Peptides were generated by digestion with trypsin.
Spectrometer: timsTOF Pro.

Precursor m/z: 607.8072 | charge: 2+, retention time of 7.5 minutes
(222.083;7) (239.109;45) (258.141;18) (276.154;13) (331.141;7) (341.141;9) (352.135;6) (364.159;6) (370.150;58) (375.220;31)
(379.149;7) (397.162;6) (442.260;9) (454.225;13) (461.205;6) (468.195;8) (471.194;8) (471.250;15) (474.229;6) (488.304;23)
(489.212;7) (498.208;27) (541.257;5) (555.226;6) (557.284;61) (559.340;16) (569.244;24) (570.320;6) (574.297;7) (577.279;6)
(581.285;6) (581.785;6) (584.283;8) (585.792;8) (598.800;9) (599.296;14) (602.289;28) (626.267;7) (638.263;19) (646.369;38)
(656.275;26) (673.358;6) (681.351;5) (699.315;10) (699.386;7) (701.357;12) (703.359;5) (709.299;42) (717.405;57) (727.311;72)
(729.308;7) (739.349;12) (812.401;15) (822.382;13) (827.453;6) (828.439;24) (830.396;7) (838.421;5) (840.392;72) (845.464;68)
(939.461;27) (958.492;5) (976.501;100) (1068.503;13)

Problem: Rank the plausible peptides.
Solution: THMQASALVEK 99%

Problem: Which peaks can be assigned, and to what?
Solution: 239.109 = b2; 258.141 = y2-H2O; 276.154 = y2; 331.141 = int. MQA; 364.159 = b7^2+; 370.150 = b3; 375.220 = y3; 397.162 = int. HMQ; 468.195 = int. HMQA; 488.304 = y4; 498.208 = b4; 557.284 = y10^2+; 559.340 = y5; 569.244 = b5; 598.800 = prec-H2O^2+; 599.296 = prec-NH3^2+; 638.263 = b6-H2O; 646.369 = y6; 656.275 = b6; 699.315 = a7; 709.299 = b7-H2O; 717.405 = y7; 727.311 = b7; 812.401 = a8; 822.382 = b8-H2O; 827.453 = y8-H2O; 828.439 = y8-NH3; 840.392 = b8; 845.464 = y8; 939.461 = b9; 958.492 = y9-H2O; 976.501 = y9; 1068.503 = b10